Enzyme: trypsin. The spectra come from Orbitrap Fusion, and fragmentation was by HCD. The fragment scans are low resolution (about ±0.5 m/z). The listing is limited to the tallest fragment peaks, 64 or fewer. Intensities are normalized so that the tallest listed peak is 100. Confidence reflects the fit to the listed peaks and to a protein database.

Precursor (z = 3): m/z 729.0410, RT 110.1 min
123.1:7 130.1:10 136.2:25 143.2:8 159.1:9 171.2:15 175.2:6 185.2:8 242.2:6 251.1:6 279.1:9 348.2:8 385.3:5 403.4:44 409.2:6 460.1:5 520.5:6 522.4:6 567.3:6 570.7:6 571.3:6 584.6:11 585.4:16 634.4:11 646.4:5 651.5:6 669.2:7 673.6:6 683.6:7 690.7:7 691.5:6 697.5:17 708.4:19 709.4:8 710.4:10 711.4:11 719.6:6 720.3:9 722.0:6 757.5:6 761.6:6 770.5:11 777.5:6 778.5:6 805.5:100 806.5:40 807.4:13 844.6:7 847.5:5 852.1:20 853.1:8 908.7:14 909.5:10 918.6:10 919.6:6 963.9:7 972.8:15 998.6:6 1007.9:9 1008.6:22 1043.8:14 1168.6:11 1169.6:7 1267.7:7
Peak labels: y1+ +R 175.2; y3+ +SF 409.2; y4+ +I 522.4; y5+ +E 651.5; y6+ +G 708.4; y7+ +P 805.5; y7++ 403.4; y8+ +I 918.6; y13++ 770.5; y14++ +Y 852.1; y15++ +L 908.7; y16++ +Q 972.8; y17++ +A 1007.9; y18++ +A 1043.8; b2+ +VA 171.2; b3+ +A 242.2; b6+ +QLY 646.4; b11+ 1267.7; y13-H2O++ 761.6; a2+ 143.2; y10++ or b10++ 584.6; b11++ or y5-NH3+ 634.4; y10+ or b10+ 1168.6; Y immonium 136.2; W immonium 159.1; y6+ isotope 709.4; y7+ isotope 806.5; y8+ isotope 919.6
Likeliest peptide: VAAQLYWQGEVIPGEISFR with a sodium ion in place of a proton (+21.982 Da) (unlocalised)
Conf.: high
Neutral mass: 2184.101 Da